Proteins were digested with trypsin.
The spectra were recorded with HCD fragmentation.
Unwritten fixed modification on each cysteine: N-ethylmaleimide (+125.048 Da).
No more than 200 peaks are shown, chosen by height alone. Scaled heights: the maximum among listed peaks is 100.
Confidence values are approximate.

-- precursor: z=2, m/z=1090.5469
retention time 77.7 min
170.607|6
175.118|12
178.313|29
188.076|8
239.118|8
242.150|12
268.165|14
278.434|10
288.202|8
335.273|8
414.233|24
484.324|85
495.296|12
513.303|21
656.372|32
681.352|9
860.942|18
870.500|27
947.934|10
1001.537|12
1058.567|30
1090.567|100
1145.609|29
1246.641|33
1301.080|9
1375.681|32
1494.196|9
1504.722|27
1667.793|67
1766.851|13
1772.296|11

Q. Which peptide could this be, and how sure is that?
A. ATIQVYEETSGMTIGDPVLR
Confidence: 99%
Also possible: nothing close

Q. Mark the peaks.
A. y1 = 175.12, internal IQ = 242.15, b3-H2O = 268.17, y2 = 288.20, b4 = 414.23, y4 = 484.32, b5-H2O = 495.30, b5 = 513.30, y6 = 656.37, y8 = 870.50, y9 = 1001.54, y10 = 1058.57, y11 = 1145.61, y12 = 1246.64, y13 = 1375.68, y14 = 1504.72, y15 = 1667.79, y16 = 1766.85